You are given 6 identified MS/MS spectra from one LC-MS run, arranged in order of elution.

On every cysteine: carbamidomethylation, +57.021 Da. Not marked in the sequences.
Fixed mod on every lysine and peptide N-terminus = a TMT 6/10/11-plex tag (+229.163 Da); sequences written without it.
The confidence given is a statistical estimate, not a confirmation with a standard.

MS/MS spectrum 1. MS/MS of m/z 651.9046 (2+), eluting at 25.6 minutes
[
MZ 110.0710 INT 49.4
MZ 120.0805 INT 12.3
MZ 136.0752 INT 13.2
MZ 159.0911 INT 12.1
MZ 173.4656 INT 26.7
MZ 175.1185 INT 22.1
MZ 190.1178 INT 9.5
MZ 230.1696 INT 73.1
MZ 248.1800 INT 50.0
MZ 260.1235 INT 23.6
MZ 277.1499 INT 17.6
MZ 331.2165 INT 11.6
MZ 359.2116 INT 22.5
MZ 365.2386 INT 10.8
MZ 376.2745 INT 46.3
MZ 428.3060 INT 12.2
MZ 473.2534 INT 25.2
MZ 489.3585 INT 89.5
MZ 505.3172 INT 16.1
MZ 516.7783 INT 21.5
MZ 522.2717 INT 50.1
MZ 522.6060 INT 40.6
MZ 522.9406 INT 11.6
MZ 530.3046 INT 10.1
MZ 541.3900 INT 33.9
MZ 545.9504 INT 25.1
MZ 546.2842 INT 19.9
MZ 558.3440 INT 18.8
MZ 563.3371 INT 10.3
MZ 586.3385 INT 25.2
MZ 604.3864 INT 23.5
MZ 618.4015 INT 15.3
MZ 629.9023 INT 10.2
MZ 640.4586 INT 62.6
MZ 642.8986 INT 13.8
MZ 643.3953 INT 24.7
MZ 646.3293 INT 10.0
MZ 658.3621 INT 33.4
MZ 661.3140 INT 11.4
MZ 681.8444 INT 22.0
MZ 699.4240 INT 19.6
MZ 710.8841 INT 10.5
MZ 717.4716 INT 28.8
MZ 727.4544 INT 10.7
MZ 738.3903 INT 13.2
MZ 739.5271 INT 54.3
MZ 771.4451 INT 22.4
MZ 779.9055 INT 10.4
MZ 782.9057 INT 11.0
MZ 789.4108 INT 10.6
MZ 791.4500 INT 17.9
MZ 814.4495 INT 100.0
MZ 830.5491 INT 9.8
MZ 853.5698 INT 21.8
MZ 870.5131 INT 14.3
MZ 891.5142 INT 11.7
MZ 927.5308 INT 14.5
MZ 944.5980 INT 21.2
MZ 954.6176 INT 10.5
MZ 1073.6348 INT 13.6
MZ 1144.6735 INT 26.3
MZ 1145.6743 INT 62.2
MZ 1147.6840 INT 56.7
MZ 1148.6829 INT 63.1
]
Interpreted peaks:
376.2745  y1
489.3585  y2
604.3864  y3
717.4716  y4
830.5491  y5
944.5980  y6
359.2116  b1
473.2534  b2
586.3385  b3
699.4240  b4
814.4495  b5
927.5308  b6
331.2165  a1
558.3440  a3
642.8986  precursor-18^2+
643.3953  precursor-17^2+
230.1696  tag ion
Proposed peptide: ENILDLK - 0.99

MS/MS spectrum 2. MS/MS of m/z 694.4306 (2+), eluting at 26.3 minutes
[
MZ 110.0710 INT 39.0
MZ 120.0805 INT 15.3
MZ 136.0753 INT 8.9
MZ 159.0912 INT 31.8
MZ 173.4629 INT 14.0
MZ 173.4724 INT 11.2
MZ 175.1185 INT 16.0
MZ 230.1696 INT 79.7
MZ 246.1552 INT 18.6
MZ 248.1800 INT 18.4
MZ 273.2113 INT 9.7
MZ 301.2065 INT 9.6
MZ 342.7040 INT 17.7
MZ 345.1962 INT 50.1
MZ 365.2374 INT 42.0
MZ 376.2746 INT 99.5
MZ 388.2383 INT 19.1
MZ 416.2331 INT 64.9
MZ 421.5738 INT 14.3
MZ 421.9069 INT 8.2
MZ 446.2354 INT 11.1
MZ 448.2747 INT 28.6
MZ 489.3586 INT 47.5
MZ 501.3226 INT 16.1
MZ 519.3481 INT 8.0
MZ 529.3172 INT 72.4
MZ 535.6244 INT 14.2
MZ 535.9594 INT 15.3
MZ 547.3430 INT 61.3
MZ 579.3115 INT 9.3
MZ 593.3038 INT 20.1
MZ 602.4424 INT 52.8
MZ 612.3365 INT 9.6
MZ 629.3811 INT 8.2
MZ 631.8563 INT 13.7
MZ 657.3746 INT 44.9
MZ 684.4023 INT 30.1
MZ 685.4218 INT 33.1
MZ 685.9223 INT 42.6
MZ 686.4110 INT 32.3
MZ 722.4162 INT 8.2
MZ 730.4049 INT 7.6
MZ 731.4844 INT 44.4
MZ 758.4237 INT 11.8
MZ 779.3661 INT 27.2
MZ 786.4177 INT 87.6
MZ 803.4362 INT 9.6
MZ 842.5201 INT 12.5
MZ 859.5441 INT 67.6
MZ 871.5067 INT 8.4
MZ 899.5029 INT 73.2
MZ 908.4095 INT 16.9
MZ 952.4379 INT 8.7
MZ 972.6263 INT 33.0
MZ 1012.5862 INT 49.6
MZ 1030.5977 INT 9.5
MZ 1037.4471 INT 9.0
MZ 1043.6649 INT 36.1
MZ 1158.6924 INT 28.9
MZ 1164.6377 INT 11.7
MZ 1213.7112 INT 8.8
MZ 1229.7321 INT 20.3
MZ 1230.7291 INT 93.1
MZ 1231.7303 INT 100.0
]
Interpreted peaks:
376.2746  y1
489.3586  y2
602.4424  y3
731.4844  y4
859.5441  y5
972.6263  y6
1043.6649  y7
345.1962  b1
416.2331  b2
529.3172  b3
657.3746  b4
786.4177  b5
899.5029  b6
1012.5862  b7
842.5201  y5-17
388.2383  a2
501.3226  a3
629.3811  a4
758.4237  a5
871.5067  a6
685.4218  precursor-18^2+
685.9223  precursor-17^2+
230.1696  tag ion
Proposed peptide: DAIQELIK - 0.99

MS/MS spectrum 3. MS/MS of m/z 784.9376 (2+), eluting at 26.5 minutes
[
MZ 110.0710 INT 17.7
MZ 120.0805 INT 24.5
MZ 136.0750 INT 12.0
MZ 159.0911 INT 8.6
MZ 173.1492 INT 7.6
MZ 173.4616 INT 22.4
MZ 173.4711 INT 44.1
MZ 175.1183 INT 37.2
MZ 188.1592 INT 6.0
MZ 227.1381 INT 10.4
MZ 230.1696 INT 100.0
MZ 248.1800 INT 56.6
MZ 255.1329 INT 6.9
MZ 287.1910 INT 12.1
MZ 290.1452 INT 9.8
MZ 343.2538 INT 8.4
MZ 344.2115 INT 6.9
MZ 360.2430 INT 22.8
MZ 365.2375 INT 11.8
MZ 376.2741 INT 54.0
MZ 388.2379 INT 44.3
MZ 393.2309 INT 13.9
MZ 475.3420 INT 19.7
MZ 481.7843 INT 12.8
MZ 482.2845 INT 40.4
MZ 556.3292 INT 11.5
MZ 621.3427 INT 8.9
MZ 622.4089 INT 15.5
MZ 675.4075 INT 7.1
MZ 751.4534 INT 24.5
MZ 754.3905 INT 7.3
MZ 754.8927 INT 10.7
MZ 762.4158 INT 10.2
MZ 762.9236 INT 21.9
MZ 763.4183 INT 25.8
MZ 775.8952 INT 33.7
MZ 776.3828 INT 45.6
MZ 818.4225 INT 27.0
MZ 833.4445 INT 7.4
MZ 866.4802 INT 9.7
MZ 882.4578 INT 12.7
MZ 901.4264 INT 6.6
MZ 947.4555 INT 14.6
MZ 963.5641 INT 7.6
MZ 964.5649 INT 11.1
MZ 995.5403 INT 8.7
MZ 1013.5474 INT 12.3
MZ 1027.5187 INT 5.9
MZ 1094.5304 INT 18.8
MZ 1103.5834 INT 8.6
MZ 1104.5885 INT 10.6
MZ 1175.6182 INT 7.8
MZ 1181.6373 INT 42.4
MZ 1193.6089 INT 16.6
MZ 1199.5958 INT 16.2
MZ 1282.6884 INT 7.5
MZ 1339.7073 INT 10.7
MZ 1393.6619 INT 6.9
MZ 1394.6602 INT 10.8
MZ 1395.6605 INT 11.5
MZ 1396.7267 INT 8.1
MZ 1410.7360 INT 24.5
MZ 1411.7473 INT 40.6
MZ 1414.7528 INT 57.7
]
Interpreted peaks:
376.2741  y1
475.3420  y2
622.4089  y3
751.4534  y4
866.4802  y5
1013.5474  y6
1181.6373  y8
1282.6884  y9
287.1910  b1
388.2379  b2
556.3292  b4
818.4225  b6
947.4555  b7
1094.5304  b8
1193.6089  b9
995.5403  y6-18
360.2430  a2
120.0805  imm(F)
230.1696  tag ion
Proposed peptide: GTPAFDEFVK - 0.99

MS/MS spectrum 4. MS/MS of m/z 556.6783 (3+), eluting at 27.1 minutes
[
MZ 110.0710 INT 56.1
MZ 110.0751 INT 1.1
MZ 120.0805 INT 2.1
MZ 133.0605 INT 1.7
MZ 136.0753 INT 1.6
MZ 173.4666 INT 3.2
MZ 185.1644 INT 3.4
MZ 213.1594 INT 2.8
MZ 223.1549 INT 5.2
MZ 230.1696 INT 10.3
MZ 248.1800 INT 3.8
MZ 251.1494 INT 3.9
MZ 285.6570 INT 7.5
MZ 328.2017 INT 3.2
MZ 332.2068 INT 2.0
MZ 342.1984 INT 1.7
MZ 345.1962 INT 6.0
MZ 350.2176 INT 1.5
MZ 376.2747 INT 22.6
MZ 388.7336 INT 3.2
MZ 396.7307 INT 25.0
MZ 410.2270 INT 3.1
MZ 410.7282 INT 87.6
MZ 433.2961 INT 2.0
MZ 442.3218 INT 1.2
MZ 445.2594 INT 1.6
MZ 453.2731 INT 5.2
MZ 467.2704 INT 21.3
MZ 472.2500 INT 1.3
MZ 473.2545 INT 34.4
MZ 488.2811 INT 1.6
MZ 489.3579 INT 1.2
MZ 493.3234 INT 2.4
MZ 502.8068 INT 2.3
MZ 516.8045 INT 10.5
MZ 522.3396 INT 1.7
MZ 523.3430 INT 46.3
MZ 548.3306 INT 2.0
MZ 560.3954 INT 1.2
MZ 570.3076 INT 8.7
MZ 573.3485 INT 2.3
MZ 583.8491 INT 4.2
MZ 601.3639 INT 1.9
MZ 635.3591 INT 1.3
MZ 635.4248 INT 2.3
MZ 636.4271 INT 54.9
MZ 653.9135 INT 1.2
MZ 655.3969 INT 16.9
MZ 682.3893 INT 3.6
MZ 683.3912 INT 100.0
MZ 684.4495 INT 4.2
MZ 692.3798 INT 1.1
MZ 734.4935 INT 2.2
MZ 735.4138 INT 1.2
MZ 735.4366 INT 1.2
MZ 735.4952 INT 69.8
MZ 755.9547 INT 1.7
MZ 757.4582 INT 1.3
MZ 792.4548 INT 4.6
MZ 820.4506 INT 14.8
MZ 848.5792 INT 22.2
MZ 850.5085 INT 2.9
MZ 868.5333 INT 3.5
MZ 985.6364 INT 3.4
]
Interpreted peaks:
376.2747  y1
523.3430  y2
636.4271  y3
735.4952  y4
848.5792  y5
985.6364  y6
493.3234  y6^2+
345.1962  b1
473.2545  b2
570.3076  b3
683.3912  b4
820.4506  b5
410.7282  b5^2+
467.2704  b6^2+
516.8045  b7^2+
573.3485  b8^2+
445.2594  a2
655.3969  a4
792.4548  a5
185.1644  internal IV-28
213.1594  internal IV
223.1549  internal LH-28
251.1494  internal LH
350.2176  internal HIV
110.0710  imm(H)
120.0805  imm(F)
230.1696  tag ion
Proposed peptide: DQPLHIVLFK - 0.99

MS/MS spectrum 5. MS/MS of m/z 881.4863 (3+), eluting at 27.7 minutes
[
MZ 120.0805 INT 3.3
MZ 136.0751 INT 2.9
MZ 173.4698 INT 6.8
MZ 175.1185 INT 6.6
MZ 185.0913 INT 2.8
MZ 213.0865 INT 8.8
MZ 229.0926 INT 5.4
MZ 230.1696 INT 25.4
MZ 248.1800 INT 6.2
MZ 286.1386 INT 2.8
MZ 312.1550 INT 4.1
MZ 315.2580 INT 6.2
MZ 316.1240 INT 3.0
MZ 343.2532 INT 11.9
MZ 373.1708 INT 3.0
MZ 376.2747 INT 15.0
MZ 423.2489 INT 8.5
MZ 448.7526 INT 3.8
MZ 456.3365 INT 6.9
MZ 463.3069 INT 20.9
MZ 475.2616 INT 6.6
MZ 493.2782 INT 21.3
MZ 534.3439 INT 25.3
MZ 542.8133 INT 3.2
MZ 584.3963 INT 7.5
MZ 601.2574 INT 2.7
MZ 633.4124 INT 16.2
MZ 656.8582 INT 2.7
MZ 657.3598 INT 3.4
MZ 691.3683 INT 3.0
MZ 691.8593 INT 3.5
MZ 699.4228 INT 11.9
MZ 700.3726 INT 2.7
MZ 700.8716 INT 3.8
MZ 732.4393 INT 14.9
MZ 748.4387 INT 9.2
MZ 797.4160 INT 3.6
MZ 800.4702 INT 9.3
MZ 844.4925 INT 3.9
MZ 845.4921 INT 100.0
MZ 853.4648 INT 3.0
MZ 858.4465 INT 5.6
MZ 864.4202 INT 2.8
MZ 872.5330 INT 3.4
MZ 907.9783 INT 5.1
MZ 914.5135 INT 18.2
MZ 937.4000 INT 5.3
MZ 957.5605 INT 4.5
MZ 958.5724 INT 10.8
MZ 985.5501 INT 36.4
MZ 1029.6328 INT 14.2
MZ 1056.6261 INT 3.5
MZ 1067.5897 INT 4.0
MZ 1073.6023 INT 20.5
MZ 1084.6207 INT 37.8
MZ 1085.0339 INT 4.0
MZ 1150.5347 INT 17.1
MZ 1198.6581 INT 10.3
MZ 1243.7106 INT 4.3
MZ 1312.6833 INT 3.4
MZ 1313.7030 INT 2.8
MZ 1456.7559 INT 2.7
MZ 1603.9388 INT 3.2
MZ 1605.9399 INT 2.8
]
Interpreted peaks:
376.2747  y1
463.3069  y2
534.3439  y3
633.4124  y4
748.4387  y5
845.4921  y6
423.2489  y6^2+
958.5724  y7
1073.6023  y8
1243.7106  y10
343.2532  b1
456.3365  b2
584.3963  b3
699.4228  b4
800.4702  b5
914.5135  b6
985.5501  b7
1084.6207  b8
1198.6581  b9
1456.7559  b12
1313.7030  y11-17
657.3598  y11-17^2+
1067.5897  b8-17
315.2580  a1
957.5605  a7
1056.6261  a8
185.0913  internal PD-28
213.0865  internal PD
229.0926  internal NN
286.1386  internal GID
312.1550  internal PDV
316.1240  internal NNS
373.1708  internal SGID
230.1696  tag ion
Proposed peptide: LIQDTNAVNNSGIDLPDVASK - 0.99

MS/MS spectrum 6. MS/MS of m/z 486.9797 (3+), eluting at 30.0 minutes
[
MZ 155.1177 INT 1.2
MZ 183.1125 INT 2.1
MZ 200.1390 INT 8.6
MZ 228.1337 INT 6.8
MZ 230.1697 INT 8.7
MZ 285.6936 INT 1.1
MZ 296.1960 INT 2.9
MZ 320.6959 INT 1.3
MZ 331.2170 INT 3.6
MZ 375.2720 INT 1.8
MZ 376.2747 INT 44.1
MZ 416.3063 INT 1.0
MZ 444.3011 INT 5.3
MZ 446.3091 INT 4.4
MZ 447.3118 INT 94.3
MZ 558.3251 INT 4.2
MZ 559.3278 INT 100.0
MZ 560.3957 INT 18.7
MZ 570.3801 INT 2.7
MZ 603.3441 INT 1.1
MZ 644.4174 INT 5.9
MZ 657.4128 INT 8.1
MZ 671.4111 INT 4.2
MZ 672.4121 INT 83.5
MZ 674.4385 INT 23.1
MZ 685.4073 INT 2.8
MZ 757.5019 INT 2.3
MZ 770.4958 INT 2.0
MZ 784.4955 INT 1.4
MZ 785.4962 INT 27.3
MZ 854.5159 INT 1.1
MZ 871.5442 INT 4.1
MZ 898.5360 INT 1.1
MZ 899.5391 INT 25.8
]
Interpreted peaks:
376.2747  y1
447.3118  y2
560.3957  y3
674.4385  y4
331.2170  b1
444.3011  b2
559.3278  b3
672.4121  b4
785.4962  b5
899.5391  b6
657.4128  y4-17
770.4958  y5-17
416.3063  a2
644.4174  a4
757.5019  a5
871.5442  a6
200.1390  internal LN-28
228.1337  internal LN
230.1697  tag ion
Proposed peptide: TIDILNIAK - 0.99

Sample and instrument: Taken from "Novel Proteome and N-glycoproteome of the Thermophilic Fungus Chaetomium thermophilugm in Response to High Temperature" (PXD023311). The sample originates from Thermochaetoides thermophila. The sample: strain: CGMCC 3.17990; material: mycelium; medium: CCM medium; time: 3 days growth; temperature: 30, 50 and 55 °C mixed in one TMT set; fraction: 18. The proteins underwent trypsin digestion. The measurements used Q Exactive Plus as the mass spectrometer and HCD for fragmentation.